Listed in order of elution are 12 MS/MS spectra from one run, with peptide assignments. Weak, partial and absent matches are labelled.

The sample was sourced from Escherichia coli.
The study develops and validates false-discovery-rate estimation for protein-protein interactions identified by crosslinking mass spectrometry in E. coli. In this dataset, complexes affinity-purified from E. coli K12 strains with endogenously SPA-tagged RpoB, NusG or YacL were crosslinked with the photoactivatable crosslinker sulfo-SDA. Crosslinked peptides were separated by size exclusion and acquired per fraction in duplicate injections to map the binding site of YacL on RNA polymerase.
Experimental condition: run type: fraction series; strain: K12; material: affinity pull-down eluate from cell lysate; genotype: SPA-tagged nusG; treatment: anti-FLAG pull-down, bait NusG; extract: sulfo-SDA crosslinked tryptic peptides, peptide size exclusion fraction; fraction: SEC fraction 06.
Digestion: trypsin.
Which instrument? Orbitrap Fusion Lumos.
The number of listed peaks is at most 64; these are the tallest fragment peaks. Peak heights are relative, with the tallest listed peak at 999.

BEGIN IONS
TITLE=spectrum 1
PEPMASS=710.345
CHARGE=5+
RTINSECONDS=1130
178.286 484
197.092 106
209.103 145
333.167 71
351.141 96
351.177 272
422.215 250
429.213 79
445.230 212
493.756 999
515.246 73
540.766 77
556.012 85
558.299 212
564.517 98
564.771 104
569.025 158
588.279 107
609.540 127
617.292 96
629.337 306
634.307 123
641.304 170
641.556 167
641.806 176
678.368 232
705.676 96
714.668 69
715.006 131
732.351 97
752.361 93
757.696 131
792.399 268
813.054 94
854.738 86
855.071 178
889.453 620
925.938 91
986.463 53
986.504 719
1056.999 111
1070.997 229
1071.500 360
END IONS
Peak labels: {"y5": 558.299, "y6": 629.337, "y7": 792.399, "y8": 889.453, "y8²⁺": 445.230, "y9": 986.504, "y9²⁺": 493.756, "b3": 351.177, "b4": 422.215, "b20³⁺": 715.006, "b21³⁺": 757.696, "b23³⁺": 854.738, "b2-NH3": 197.092, "b3-H2O": 333.167, "internal HA": 209.103, "internal PPYA": 429.213, "b23³⁺ iso1": 855.071}
Proposed sequence: VNHAPANAQEHEAARPSPQHQYQPPYASAQPR (confidence 90%)
Modifications: none | Matched intensity: 57% | Bond coverage: 9 of 31 | Taxon: Escherichia coli

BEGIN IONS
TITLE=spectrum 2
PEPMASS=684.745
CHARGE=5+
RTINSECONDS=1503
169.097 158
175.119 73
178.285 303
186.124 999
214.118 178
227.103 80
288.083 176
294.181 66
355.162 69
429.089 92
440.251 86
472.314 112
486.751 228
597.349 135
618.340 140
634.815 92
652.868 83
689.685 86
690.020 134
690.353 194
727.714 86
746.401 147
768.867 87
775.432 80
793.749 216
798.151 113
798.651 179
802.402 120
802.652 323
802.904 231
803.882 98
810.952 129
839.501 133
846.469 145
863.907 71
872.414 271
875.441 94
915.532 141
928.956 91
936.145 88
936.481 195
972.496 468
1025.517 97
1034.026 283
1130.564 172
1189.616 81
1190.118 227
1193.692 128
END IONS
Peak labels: {"y1": 175.119, "y5": 618.340, "y6": 746.401, "y7": 875.441, "y8": 972.496, "y8²⁺": 486.751, "y10": 1130.564, "y14²⁺": 803.882, "y15²⁺": 872.414, "y16²⁺": 928.956, "y18²⁺": 1034.026, "y18³⁺": 689.685, "y21²⁺": 1189.616, "y25³⁺": 936.145, "b2": 214.118, "y15-NH3²⁺": 863.907, "y18-NH3²⁺": 1025.517, "a2": 186.124, "internal PE": 227.103, "internal GDD": 288.083, "internal PEQ": 355.162, "y18³⁺ iso1": 690.020, "y18³⁺ iso2": 690.353, "y25³⁺ iso1": 936.481}
Proposed sequence: NVGDDLNEGKPTLPLLHAMHHGTPEQAQMIR (confidence 90%)
Modifications: none | Matched intensity: 57% | Bond coverage: 13 of 30 | Taxon: Escherichia coli

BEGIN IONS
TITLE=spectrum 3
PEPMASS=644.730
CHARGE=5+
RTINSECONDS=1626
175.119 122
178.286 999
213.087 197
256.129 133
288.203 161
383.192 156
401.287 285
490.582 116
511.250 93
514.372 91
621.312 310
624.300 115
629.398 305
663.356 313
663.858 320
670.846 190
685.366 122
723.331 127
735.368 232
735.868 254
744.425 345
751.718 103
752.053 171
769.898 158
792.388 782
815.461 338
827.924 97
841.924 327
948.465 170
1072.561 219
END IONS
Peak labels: {"y1": 175.119, "y2": 288.203, "y3": 401.287, "y4": 514.372, "y5": 629.398, "y6": 744.425, "y7": 815.461, "y9": 1072.561, "y12²⁺": 663.356, "b11²⁺": 621.312, "b12²⁺": 670.846, "b13²⁺": 735.368, "b13³⁺": 490.582, "b14²⁺": 792.388, "b15²⁺": 841.924, "internal PD": 213.087, "internal PGVE": 383.192, "internal PGVEQ": 511.250, "y12²⁺ iso1": 663.858, "b13²⁺ iso1": 735.868}
Proposed sequence: ALTYHGPHHVQVENVPDPGVEQADDIILR (confidence 99%)
Modifications: none | Matched intensity: 70% | Bond coverage: 14 of 28 | Taxon: Escherichia coli

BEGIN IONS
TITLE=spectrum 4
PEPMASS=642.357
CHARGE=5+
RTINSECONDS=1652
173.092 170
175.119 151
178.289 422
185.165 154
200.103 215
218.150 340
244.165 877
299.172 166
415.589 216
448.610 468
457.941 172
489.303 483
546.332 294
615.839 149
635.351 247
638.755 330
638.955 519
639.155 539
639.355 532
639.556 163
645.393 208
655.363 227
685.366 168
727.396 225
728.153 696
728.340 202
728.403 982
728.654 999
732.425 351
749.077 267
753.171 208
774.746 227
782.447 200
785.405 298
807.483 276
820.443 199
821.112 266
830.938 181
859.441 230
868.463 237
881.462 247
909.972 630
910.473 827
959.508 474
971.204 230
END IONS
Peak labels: {"y2": 218.150, "y5": 489.303, "y7": 645.393, "y8": 732.425, "y17²⁺": 830.938, "y18²⁺": 881.462, "y19²⁺": 909.972, "y20²⁺": 959.508, "b2": 200.103, "b3": 299.172, "parent-H2O⁵⁺": 638.755, "parent-NH3⁵⁺": 638.955, "parent-NH3⁵⁺ iso1": 639.155, "parent-NH3⁵⁺ iso2": 639.355, "parent-NH3⁵⁺ iso3": 639.556, "y19²⁺ iso1": 910.473}
Proposed sequence: QAVPTLRADKPLVGTGMERAVAVDSGVTAVAK (confidence 90%)
Modifications: none | Matched intensity: 40% | Bond coverage: 10 of 31 | Taxon: Escherichia coli

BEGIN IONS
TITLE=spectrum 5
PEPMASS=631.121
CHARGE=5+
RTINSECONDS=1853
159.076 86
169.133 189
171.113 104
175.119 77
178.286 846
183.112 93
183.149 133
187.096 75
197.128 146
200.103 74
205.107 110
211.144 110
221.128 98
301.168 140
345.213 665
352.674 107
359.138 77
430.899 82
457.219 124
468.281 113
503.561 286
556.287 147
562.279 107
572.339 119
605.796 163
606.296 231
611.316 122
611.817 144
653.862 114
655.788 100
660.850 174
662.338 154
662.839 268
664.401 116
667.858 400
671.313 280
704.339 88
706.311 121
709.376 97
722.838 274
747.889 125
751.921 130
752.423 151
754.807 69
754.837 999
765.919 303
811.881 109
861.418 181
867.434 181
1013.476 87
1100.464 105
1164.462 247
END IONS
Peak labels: {"y3": 345.213, "y6": 572.339, "y9": 1013.476, "y11²⁺": 655.788, "y12²⁺": 706.311, "y13²⁺": 754.837, "y13³⁺": 503.561, "b4": 457.219, "b5": 556.287, "b6": 671.313, "b8": 867.434, "b11²⁺": 611.316, "b12²⁺": 667.858, "b14²⁺": 765.919, "y13-CH4SO²⁺": 722.838, "a2": 221.128, "internal PV-CO": 169.133, "internal GI": 171.113, "internal PI-CO": 183.149, "internal PV": 197.128, "internal PI": 211.144, "internal PTC(cam)": 359.138, "internal KEPI": 468.281, "internal PVKEPI": 664.401, "b11²⁺ iso1": 611.817}
Proposed sequence: TFAHVDPVKEPIPVIPTC(cam)HYMM(ox)GGIPTK (confidence 50%); or TFAHVDPVKEPIPVIPTC(cam)HYM(ox)MGGIPTK (confidence 40%)
Same sequence; the site is what is uncertain.
Taxon: Escherichia coli

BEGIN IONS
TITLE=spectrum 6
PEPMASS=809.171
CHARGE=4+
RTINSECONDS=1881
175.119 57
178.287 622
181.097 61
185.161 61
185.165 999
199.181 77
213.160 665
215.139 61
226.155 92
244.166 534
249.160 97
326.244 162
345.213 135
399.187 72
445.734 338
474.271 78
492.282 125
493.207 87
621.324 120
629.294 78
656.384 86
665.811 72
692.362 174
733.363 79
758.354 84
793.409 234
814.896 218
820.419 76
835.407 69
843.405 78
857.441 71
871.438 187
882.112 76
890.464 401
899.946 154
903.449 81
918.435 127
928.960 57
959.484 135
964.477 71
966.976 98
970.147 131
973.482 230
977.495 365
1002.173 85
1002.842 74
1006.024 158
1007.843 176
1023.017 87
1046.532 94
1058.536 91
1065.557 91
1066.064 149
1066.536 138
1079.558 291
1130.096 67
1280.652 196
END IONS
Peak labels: {"y2": 244.166, "y3": 345.213, "y4": 492.282, "y5": 621.324, "y6": 692.362, "y7": 793.409, "y8": 890.464, "y8²⁺": 445.734, "y9": 977.495, "y12": 1280.652, "y24³⁺": 882.112, "y26³⁺": 970.147, "y27³⁺": 1007.843, "b2": 213.160, "b3": 326.244, "b18²⁺": 1006.024, "b19²⁺": 1079.558, "y2-H2O": 226.155, "y4-H2O": 474.271, "y9-H2O": 959.484, "a2": 185.165, "internal PTAE": 399.187}
Proposed sequence: VLLYTDGRPDKPYHGQIGFVSPTAEFTPK (confidence 99%)
Modifications: none | Matched intensity: 59% | Bond coverage: 14 of 28 | Taxon: Escherichia coli

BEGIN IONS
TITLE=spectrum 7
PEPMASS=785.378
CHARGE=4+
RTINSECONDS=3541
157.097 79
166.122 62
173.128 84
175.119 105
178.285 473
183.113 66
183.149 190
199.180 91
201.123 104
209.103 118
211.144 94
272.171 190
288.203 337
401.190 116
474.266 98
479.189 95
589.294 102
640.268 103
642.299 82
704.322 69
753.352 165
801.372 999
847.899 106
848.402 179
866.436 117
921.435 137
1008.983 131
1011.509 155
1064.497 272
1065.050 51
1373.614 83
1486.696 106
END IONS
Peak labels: {"y1": 175.119, "y2": 288.203, "y4": 474.266, "y5": 589.294, "y6": 704.322, "y7": 801.372, "y7²⁺": 401.190, "y9": 1011.509, "b2": 209.103, "b6": 640.268, "b7": 753.352, "b8": 866.436, "b12": 1373.614, "b13": 1486.696, "b15²⁺": 847.899, "b16²⁺": 921.435, "b19²⁺": 1064.497, "internal PL-CO": 183.149, "internal PL": 211.144, "b15²⁺ iso1": 848.402}
Proposed sequence: HATNSELLC(cam)EAFLHAFTGQPLPDDADLR (confidence 99%)
Modifications: carbamidomethylation on C9 | Matched intensity: 71% | Bond coverage: 15 of 27 | Taxon: Escherichia coli

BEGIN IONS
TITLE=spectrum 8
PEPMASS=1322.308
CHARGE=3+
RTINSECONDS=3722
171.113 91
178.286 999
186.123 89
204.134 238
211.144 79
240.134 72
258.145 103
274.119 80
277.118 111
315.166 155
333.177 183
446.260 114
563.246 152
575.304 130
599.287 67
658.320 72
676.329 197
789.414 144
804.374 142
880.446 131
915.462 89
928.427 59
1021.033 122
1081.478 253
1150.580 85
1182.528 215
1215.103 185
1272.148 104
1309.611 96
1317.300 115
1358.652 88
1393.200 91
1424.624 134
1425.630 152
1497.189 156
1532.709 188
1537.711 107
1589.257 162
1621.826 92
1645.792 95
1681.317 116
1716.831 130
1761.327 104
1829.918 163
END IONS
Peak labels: {"y2": 204.134, "y3": 333.177, "y4": 446.260, "y5": 575.304, "y7": 804.374, "y10": 1081.478, "y11": 1182.528, "y13": 1424.624, "y14": 1537.711, "b2": 171.113, "b3": 258.145, "b7": 676.329, "b8": 789.414, "b15": 1621.826, "b17": 1829.918, "b17²⁺": 915.462, "y2-H2O": 186.123, "y3-H2O": 315.166, "b3-H2O": 240.134, "b7-H2O": 658.320, "internal PL": 211.144, "internal FE": 277.118, "internal PLMQE": 599.287, "y13 iso1": 1425.630}
Proposed sequence: IGSFEAALLAYVDRDHAPLMQEINQTGGYNDEIEGK (confidence 90%)
Modifications: none | Matched intensity: 49% | Bond coverage: 15 of 35 | Taxon: Escherichia coli

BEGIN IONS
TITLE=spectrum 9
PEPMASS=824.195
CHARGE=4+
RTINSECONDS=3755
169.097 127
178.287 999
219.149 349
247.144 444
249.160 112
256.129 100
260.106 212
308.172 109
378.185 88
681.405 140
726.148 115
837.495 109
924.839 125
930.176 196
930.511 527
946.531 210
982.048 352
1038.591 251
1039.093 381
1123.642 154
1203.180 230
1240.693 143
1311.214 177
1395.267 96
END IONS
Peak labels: {"y6": 681.405, "y8": 837.495, "y19²⁺": 946.531, "y20²⁺": 982.048, "y21²⁺": 1038.591, "y23²⁺": 1123.642, "y29³⁺": 930.176, "b2": 247.144, "b3": 378.185, "a2": 219.149, "internal PAS": 256.129, "internal GAM": 260.106, "y29³⁺ iso1": 930.511, "y21²⁺ iso1": 1039.093}
Proposed sequence: VFMQPASEGTGIIAGGAMRAVLEVAGVHNVLAK (confidence 90%)
Modifications: none | Matched intensity: 61% | Bond coverage: 9 of 32 | Taxon: Escherichia coli

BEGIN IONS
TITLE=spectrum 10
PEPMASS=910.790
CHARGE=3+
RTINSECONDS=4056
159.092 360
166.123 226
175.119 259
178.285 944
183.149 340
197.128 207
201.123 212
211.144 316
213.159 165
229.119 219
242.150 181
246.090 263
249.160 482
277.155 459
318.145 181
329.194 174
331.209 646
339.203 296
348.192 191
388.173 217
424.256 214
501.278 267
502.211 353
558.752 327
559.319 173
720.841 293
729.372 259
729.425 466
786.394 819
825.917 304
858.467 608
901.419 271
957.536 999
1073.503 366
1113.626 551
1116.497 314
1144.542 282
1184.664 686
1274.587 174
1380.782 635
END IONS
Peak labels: {"y1": 175.119, "y3": 331.209, "y5": 559.319, "y7": 729.425, "y8": 858.467, "y9": 957.536, "y11": 1113.626, "y12": 1184.664, "y14": 1380.782, "internal PGY": 318.145, "internal QLP": 339.203, "internal PVAGV": 424.256}
Proposed sequence: FSPGYM(ox)AMAHQLPVAGVVEAVIDGVR (confidence 55%); or FSPGYMAM(ox)AHQLPVAGVVEAVIDGVR (confidence 35%)
Same sequence; the site is what is uncertain.
Taxon: Escherichia coli

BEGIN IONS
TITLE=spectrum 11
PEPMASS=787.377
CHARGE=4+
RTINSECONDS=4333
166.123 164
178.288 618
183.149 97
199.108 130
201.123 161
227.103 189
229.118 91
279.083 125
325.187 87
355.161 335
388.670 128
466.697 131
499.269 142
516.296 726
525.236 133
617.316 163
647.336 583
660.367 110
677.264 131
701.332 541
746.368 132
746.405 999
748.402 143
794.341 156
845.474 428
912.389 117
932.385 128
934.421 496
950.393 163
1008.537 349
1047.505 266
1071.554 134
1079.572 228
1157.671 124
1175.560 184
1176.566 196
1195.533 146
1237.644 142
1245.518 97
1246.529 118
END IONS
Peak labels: {"y4": 516.296, "y5": 647.336, "y6": 746.405, "y7": 845.474, "y8": 1008.537, "y9": 1079.572, "y11": 1237.644, "b2": 279.083, "b7": 794.341, "b11": 1195.533, "y4-NH3": 499.269, "b6-H2O": 677.264, "b9-H2O": 950.393}
Proposed sequence: MM(ox)LTDSVSSVQIEDAASQSAAYVVMPMRL (confidence 45%); or M(ox)MLTDSVSSVQIEDAASQSAAYVVMPMRL (confidence 45%)
Same sequence; the site is what is uncertain.
Taxon: Escherichia coli

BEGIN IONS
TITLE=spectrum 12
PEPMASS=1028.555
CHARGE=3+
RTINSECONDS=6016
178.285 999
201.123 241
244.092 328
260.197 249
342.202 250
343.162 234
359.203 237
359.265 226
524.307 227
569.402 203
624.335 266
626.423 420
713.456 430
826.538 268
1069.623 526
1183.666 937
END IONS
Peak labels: {"y2": 260.197, "y3": 359.265, "y5": 569.402, "y6": 626.423, "y7": 713.456, "y8": 826.538, "y11": 1069.623, "y12": 1183.666, "b3": 244.092, "b4": 343.162, "internal SI": 201.123, "internal IID": 342.202}
Proposed sequence: GDAVADYIIDNVSILDLINGGEISGPIVIK (confidence 90%)
Modifications: none | Matched intensity: 71% | Bond coverage: 10 of 29 | Taxon: Escherichia coli